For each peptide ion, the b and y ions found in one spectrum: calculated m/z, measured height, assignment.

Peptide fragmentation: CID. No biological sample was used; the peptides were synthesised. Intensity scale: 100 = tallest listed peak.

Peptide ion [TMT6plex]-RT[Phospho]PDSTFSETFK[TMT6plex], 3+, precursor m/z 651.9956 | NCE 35
284.1463 : 15 b2 2+; 312.6996 : 3 y3 2+; 376.2757 : 47 y1; 377.2209 : 6 y4 2+; 386.2713 : 2 b1
390.1862 : 66 b4 2+; 433.7022 : 12 b5 2+; 484.2260 : 2 b6 2+; 494.2711 : 4 y6 2+; 523.3442 : 44 y2
544.7949 : 11 y7 2+; 557.7602 : 19 b7 2+; 567.2853 : 9 b2; 588.3109 : 17 y8 2+; 601.2762 : 11 b8 2+
624.3918 : 88 y3; 645.8244 : 6 y9 2+; 665.7975 : 13 b9 2+; 694.3508 : 100 y10 2+; 716.3214 : 9 b10 2+
753.4344 : 24 y4; 779.3651 : 6 b4; 784.8578 : 2 y11 2+; 789.8556 : 7 b11 2+; 840.4664 : 39 y5
866.3971 : 3 b5; 987.5349 : 14 y6; 1088.5825 : 8 y7; 1175.6146 : 21 y8; 1387.6943 : 2 y10

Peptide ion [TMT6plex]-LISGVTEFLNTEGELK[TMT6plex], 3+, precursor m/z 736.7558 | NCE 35
343.2543 : 9 b1; 376.2757 : 100 y1; 402.7369 : 1 y5 2+; 453.2607 : 3 y6 2+; 456.3383 : 15 b2
489.3598 : 69 y2; 510.2822 : 5 y7 2+; 543.3704 : 14 b3; 566.8242 : 1 y8 2+; 600.3918 : 5 b4
618.4024 : 13 y3; 640.3584 : 3 y9 2+; 675.4238 : 58 y4; 699.4603 : 35 b5; 704.8797 : 12 y10 2+
755.4036 : 3 y11 2+; 800.5079 : 8 b6; 804.4664 : 21 y5; 876.9645 : 2 y14 2+; 905.5141 : 9 y6
929.5505 : 25 b7; 933.5065 : 2 y15 2+; 1019.5571 : 8 y7; 1076.6189 : 14 b8; 1132.6411 : 2 y8
1189.7030 : 20 b9; 1303.7460 : 10 b10; 1404.7936 : 1 b11

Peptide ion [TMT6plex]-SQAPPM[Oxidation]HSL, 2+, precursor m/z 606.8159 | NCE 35
356.1928 : 13 y3; 445.2608 : 7 b2; 497.7525 : 39 b7 2+; 516.2979 : 46 b3; 541.2686 : 100 b8 2+
600.2810 : 4 y5; 613.3507 : 4 b4; 697.3338 : 28 y6; 768.3709 : 4 y7; 857.4388 : 35 b6

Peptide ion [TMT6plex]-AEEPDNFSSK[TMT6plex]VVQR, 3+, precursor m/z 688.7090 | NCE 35
301.2073 : 3 b1; 303.1775 : 1 y2; 402.2459 : 4 y3; 430.2499 : 10 b2; 473.3058 : 2 y6 2+
501.3144 : 2 y4; 516.8218 : 5 y7 2+; 559.2925 : 23 b3; 590.3560 : 4 y8 2+; 647.3774 : 100 y9 2+
656.3453 : 7 b4; 753.4173 : 43 y11 2+; 771.3722 : 40 b5; 782.4064 : 10 b10 2+; 817.9386 : 13 y12 2+
831.9406 : 13 b11 2+; 858.5723 : 2 y5; 881.4748 : 13 b12 2+; 882.4599 : 11 y13 2+; 885.4152 : 7 b6
945.6043 : 29 y6; 1032.4835 : 4 b7; 1119.5156 : 2 b8

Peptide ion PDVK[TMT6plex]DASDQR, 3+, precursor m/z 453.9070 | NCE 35
175.1190 : 1 y1; 213.0870 : 15 b2; 303.1775 : 59 y2; 312.1554 : 6 b3; 335.2103 : 33 b4 2+
392.7238 : 29 b5 2+; 418.2045 : 5 y3; 428.2423 : 19 b6 2+; 471.7583 : 3 b7 2+; 505.2365 : 29 y4
524.7828 : 18 y7 2+; 529.2718 : 100 b8 2+; 574.3171 : 32 y8 2+; 576.2736 : 20 y5; 593.3011 : 1 b9 2+
631.8306 : 24 y9 2+; 669.4133 : 2 b4; 691.3005 : 14 y6

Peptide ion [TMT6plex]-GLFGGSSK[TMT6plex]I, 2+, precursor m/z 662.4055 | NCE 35
287.1917 : 35 b1; 400.2757 : 56 b2; 489.3598 : 14 y2; 519.3133 : 19 y8 2+; 547.3442 : 52 b3
576.3918 : 19 y3; 596.8582 : 70 b8 2+; 604.3656 : 26 b4; 720.4453 : 27 y5; 748.4191 : 12 b6
777.4668 : 92 y6; 835.4511 : 9 b7; 924.5352 : 100 y7; 1037.6193 : 20 y8

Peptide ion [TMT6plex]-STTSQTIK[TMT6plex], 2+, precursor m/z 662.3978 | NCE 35
317.2022 : 27 b1; 359.7367 : 4 y4 2+; 376.2757 : 100 y1; 403.2527 : 4 y5 2+; 418.2499 : 21 b2
453.7765 : 3 y6 2+; 489.3598 : 37 y2; 504.3004 : 3 y7 2+; 519.2976 : 22 b3; 590.4075 : 54 y3
606.3297 : 17 b4; 718.4661 : 23 y4; 734.3882 : 30 b5; 805.4981 : 53 y5; 835.4359 : 41 b6
906.5458 : 35 y6; 948.5200 : 51 b7; 1007.5934 : 41 y7

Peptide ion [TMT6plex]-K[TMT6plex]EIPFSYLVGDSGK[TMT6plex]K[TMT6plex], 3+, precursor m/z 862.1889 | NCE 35
358.7390 : 7 b2 2+; 376.2757 : 28 y1; 395.7812 : 9 y3 2+; 415.2810 : 13 b3 2+; 439.2972 : 100 y4 2+
463.8074 : 4 b4 2+; 496.8107 : 9 y5 2+; 525.3214 : 17 y6 2+; 537.3416 : 11 b5 2+; 574.8556 : 15 y7 2+
580.8576 : 39 b6 2+; 587.4281 : 20 b1; 631.3976 : 11 y8 2+; 662.3893 : 57 b7 2+; 712.9293 : 9 y9 2+
716.4707 : 22 b2; 718.9313 : 61 b8 2+; 733.5336 : 13 y2; 756.4453 : 15 y10 2+; 768.4655 : 28 b9 2+
790.5551 : 26 y3; 796.9763 : 11 b10 2+; 829.5547 : 83 b3; 877.5871 : 39 y4; 878.5059 : 35 y12 2+
898.0057 : 7 b12 2+; 926.6075 : 4 b4; 935.0479 : 15 y13 2+; 992.6141 : 15 y5; 999.5692 : 15 y14 2+
1049.6355 : 59 y6; 1073.6759 : 7 b5; 1105.1454 : 22 b14 2+; 1148.7040 : 24 y7; 1160.7080 : 4 b6
1261.7880 : 11 y8; 1323.7712 : 7 b7; 1424.8513 : 2 y9; 1436.8553 : 7 b8; 1535.9238 : 9 b9
1592.9452 : 2 b10; 1707.9722 : 28 b11; 1756.0045 : 4 y12

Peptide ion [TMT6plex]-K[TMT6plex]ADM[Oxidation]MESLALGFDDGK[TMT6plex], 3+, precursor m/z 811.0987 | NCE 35
329.7362 : 4 b2 2+; 376.2757 : 6 y1; 387.2497 : 14 b3 2+; 433.2972 : 31 y2; 434.2241 : 6 y6 2+
490.7661 : 3 y7 2+; 526.2877 : 3 b5 2+; 548.3242 : 17 y3; 587.4281 : 2 b1; 590.8090 : 8 b6 2+
626.3428 : 2 y10 2+; 634.3250 : 18 b7 2+; 663.3511 : 20 y4; 690.8641 : 35 y11 2+; 726.3856 : 100 b9 2+
773.4922 : 8 b3; 782.9276 : 42 b10 2+; 867.4410 : 63 y6; 884.9725 : 5 b12 2+; 920.5276 : 1 b4
922.9340 : 1 y15 2+; 942.4860 : 13 b13 2+; 980.5250 : 21 y7; 999.9995 : 19 b14 2+; 1028.5103 : 2 b15 2+
1051.5621 : 13 y8; 1164.6462 : 2 y9; 1180.6106 : 1 b6; 1251.6782 : 4 y10; 1267.6427 : 1 b7
1380.7267 : 2 b8; 1451.7638 : 2 b9; 1658.7968 : 2 y13

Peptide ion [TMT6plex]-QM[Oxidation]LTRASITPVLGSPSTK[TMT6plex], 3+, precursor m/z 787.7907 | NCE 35
331.2077 : 20 y4 2+; 376.2757 : 30 y1; 473.7707 : 10 b6 2+; 477.3234 : 10 y2; 557.8371 : 10 y9 2+
564.3555 : 10 y3; 573.8287 : 10 b8 2+; 624.3526 : 40 b9 2+; 661.4082 : 100 y4; 672.8790 : 10 b10 2+
708.4190 : 10 y12 2+; 722.4132 : 60 b11 2+; 748.4402 : 40 y5; 778.9552 : 90 b12 2+; 805.4617 : 70 y6
807.4659 : 30 b13 2+; 850.9820 : 80 b14 2+; 918.5458 : 20 y7; 1114.6670 : 20 y9; 1247.6979 : 10 b9

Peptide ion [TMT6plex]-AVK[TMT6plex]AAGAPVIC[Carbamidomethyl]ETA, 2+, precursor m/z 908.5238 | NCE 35
301.2073 : 2 b1; 400.2757 : 3 b2; 480.1759 : 6 y4; 514.3369 : 26 b7 2+; 562.8632 : 12 b8 2+
593.2599 : 4 y5; 612.3975 : 32 b9 2+; 668.9395 : 63 b10 2+; 708.8895 : 1 y12 2+; 748.9548 : 37 b11 2+
757.5336 : 12 b3; 758.4238 : 6 y13 2+; 789.3811 : 28 y7; 813.4761 : 100 b12 2+; 828.5707 : 20 b4
860.4182 : 6 y8; 863.9999 : 86 b13 2+; 956.6293 : 13 b6; 988.4768 : 3 y10; 1027.6664 : 68 b7
1059.5139 : 2 y11; 1223.7876 : 15 b9; 1336.8717 : 18 b10; 1416.7719 : 2 y12; 1496.9023 : 1 b11
1515.8402 : 2 y13

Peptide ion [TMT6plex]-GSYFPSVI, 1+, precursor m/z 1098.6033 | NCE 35
374.2237 : 7 b2; 415.2551 : 2 y4; 537.2870 : 40 b3; 562.3235 : 2 y5; 684.3555 : 100 b4
781.4082 : 4 b5; 868.4402 : 26 b6; 967.5087 : 62 b7